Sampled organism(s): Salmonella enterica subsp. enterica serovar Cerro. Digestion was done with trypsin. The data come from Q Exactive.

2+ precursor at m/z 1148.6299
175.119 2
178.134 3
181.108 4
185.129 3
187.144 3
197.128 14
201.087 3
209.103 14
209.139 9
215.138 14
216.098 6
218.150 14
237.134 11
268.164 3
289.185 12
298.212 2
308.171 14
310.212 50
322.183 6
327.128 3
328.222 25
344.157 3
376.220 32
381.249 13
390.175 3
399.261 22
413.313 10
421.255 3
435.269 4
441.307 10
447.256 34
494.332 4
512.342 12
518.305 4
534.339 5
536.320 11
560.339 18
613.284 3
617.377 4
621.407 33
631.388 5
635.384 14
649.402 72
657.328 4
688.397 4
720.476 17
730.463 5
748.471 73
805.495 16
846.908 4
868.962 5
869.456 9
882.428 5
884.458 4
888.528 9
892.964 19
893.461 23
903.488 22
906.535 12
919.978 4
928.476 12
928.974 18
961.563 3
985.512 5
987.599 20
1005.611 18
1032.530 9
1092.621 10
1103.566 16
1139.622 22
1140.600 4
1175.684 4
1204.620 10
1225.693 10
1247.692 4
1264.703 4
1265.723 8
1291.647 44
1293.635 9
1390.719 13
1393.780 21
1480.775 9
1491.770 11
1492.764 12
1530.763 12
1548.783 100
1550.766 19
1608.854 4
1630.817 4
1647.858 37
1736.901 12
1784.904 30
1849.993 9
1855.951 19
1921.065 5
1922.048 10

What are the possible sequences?
ITLIAHVGTVSTAESQQLASAAK, 99%

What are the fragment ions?
internal-AH-CO: 181.11
internal-IA: 185.13
a2: 187.14
b2-H2O: 197.13
internal-AE: 201.09
internal-AH: 209.10
internal-HV-CO: 209.14
b2: 215.14
internal-SQ: 216.10
y2: 218.15
internal-HV: 237.13
y3: 289.19
internal-LIA: 298.21
internal-AHV: 308.17
b3-H2O: 310.21
b3: 328.22
internal-SQQ: 344.16
y4: 376.22
internal-TLIA: 399.26
a4: 413.31
internal-IAHV: 421.26
internal-LIAH: 435.27
b4: 441.31
y5: 447.26
b5-H2O: 494.33
b5: 512.34
y6: 560.34
a6: 621.41
b6-H2O: 631.39
b6: 649.40
y7: 688.40
a7: 720.48
b7-H2O: 730.46
b7: 748.47
b8: 805.50
b17^2: 868.96
y18-NH3^2: 884.46
b9-H2O: 888.53
y18^2: 892.96
y18^2 M+1: 893.46
y9: 903.49
b9: 906.54
y19-NH3^2: 919.98
y19^2: 928.48
y19^2 M+1: 928.97
b10-H2O: 987.60
b10: 1005.61
y10: 1032.53
b11: 1092.62
y11: 1103.57
precursor-H2O^2: 1139.62
b12-H2O: 1175.68
y12: 1204.62
b13: 1264.70
y13: 1291.65
y14: 1390.72
b14: 1393.78
b15: 1480.78
y15: 1491.77
y15 M+1: 1492.76
y16-H2O: 1530.76
y16: 1548.78
b16: 1608.85
y17-NH3: 1630.82
y17: 1647.86
b17: 1736.90
y18: 1784.90
b18: 1849.99
y19: 1855.95
b19: 1921.07